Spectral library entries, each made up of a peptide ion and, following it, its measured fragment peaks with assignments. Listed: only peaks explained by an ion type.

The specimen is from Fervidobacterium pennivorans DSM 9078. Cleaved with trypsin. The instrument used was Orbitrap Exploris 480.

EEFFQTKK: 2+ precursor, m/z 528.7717
120.081, 1.00 immonium F
129.102, 0.42 y1-H2O
130.086, 0.10 y1-NH3
147.113, 0.16 y1
212.102, 0.02 int(QT-H2O)
212.139, 0.02 int(TK-H2O)
230.114, 0.03 int(QT)
230.150, 0.12 int(TK)
231.097, 0.23 a2
241.081, 0.12 b2-H2O
257.197, 0.02 y2-H2O
259.092, 0.14 b2
267.149, 0.07 int(FF-CO)
275.209, 0.07 y2
295.144, 0.03 int(FF)
326.198, 0.02 y5²⁺
376.255, 0.13 y3
377.183, 0.02 int(FQT)
388.149, 0.06 b3-H2O
399.728, 0.07 y6²⁺
406.160, 0.02 b3
423.202, 0.03 int(FFQ)
455.246, 0.04 y7-H2O²⁺
486.304, 0.07 y4-H2O
487.288, 0.10 y4-NH3
504.314, 0.12 y4
519.766, 0.11 prec-H2O²⁺
524.248, 0.02 int(FFQT)
633.371, 0.02 y5-H2O
634.351, 0.02 y5-NH3
651.381, 0.25 y5
798.450, 0.24 y6
927.485, 0.03 y7
How sure: high, 99%

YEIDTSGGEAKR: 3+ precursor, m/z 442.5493
136.076, 1.00 immonium Y
158.092, 0.03 y1-NH3
175.119, 0.31 y1
189.087, 0.08 int(TS)
201.123, 0.05 int(ID-CO)
217.082, 0.05 int(DT)
229.119, 0.08 int(ID)
265.118, 0.26 a2
293.113, 0.12 b2
309.173, 0.04 y6²⁺
352.688, 0.07 y7²⁺
374.251, 0.05 y3
403.210, 0.07 y8²⁺
451.719, 0.03 y9-H2O²⁺
460.725, 0.07 y9²⁺
517.266, 0.03 y10²⁺
560.315, 0.05 y5
617.335, 0.21 y6
704.368, 0.19 y7
805.415, 0.14 y8
902.437, 0.03 y9-H2O
920.443, 0.19 y9
How sure: high, 99%

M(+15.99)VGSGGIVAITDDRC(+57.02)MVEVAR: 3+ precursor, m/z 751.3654
171.113, 0.05 int(GI)
175.120, 0.13 y1
183.114, 0.05 b2-CH4SO
185.165, 0.20 int(IV-CO)
213.160, 0.28 int(IV)
219.117, 0.83 a2
231.115, 0.05 int(MV)
240.134, 0.05 b3-CH4SO
247.112, 0.21 b2
304.133, 0.09 b3
345.227, 0.06 y3
510.755, 0.13 y8²⁺
568.272, 0.20 y9²⁺
676.310, 0.08 y11²⁺
732.855, 0.07 y12²⁺
768.371, 0.18 y13²⁺
817.905, 0.28 y14²⁺
874.444, 0.08 y15²⁺
902.960, 0.12 y16²⁺
931.470, 0.26 y17²⁺
974.986, 0.21 y18²⁺
994.490, 0.06 y19-H2O²⁺
994.997, 0.09 y19-H2O²⁺ M+1
1003.496, 1.00 y19²⁺
1053.036, 0.10 y20²⁺
How sure: high, 99%

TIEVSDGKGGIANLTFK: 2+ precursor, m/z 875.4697
120.081, 0.13 immonium F
129.102, 0.22 y1-H2O
130.086, 0.07 y1-NH3
147.113, 0.19 y1
186.123, 0.08 int(GK)
187.144, 1.00 a2
201.124, 0.11 int(EV-CO)
211.107, 0.04 int(EV-H2O)
215.139, 0.71 b2
229.118, 0.08 int(EV)
243.133, 0.04 int(IE)
294.181, 0.29 y2
344.181, 0.72 b3
395.229, 0.21 y3
415.254, 0.04 a4
443.249, 0.12 b4
508.313, 0.07 y4
553.318, 0.07 y11²⁺
622.354, 0.10 y5
654.352, 0.13 y13²⁺
693.396, 0.15 y6
703.885, 0.13 y14²⁺
759.404, 0.10 y15-H2O²⁺
768.405, 0.25 y15²⁺
824.952, 0.04 y16²⁺
863.500, 0.08 y8
866.467, 0.07 prec-H2O²⁺
866.969, 0.10 prec-NH3²⁺
887.448, 0.04 b9
920.518, 0.49 y9
944.471, 0.04 b10
1048.625, 0.10 y10
1057.545, 0.05 b11
1105.631, 0.29 y11
1128.584, 0.04 b12
1220.664, 0.19 y12
1224.626, 0.04 b13-H2O
1242.638, 0.06 b13
1289.676, 0.05 y13-H2O
1290.685, 0.07 y13-NH3
1307.694, 0.53 y13
1355.704, 0.04 b14
1406.769, 0.13 y14
1456.760, 0.04 b15
1517.801, 0.05 y15-H2O
1535.808, 0.15 y15
How sure: high, 99%

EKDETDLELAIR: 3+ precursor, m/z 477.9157
175.119, 0.78 y1
236.666, 0.10 y4²⁺
240.135, 0.17 b2-H2O
288.204, 0.24 y2
355.159, 0.10 b3-H2O
359.240, 0.73 y3
472.324, 1.00 y4
484.204, 0.09 b4-H2O
583.361, 0.19 y5-H2O
601.368, 0.55 y5
700.283, 0.14 b6-H2O
How sure: high, 99%